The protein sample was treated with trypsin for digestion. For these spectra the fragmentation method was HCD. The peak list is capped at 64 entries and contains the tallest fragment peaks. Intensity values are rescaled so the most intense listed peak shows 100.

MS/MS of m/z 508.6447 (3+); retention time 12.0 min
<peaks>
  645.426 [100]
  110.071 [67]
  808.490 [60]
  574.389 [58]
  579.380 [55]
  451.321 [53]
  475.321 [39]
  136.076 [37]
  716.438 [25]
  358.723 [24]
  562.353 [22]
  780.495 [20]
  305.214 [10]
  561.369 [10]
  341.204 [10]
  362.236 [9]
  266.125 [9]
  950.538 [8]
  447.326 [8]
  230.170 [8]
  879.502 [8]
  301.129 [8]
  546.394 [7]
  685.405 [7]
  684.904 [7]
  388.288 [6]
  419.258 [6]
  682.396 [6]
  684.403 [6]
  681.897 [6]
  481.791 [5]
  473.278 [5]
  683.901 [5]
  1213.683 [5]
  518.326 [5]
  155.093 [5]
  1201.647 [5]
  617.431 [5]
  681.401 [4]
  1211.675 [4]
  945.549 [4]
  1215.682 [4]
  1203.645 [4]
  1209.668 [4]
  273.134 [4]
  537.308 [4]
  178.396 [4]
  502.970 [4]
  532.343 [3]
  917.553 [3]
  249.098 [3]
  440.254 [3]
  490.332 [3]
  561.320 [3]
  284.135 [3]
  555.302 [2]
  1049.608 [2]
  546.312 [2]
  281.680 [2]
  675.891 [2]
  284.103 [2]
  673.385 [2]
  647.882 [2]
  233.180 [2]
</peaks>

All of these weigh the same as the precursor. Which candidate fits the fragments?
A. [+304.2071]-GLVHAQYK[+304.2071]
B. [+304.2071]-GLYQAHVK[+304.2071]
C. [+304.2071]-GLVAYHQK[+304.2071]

Choice C, [+304.2071]-GLVAYHQK[+304.2071]. The counts of b and y ions that match are 7 for A, 5 for B and 16 for C.

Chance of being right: 99%
Fragment ions: 110.07 immonium H; 136.08 immonium Y; 266.13 int HQ; 273.13 int YH-CO; 281.68 y2-NH3++; 301.13 int YH; 305.21 intact tag; 358.72 y3++; 362.24 b1; 440.25 y4++; 447.33 a2; 451.32 y1; 473.28 b6++; 475.32 b2; 502.97 p-NH3+++; 537.31 b7++; 546.39 a3; 561.37 y2-H2O; 562.35 y2-NH3; 574.39 b3; 579.38 y2; 617.43 a4; 645.43 b4; 716.44 y3; 780.50 a5; 808.49 b5; 879.50 y4; 917.55 a6; 945.55 b6; 950.54 y5; 1049.61 y6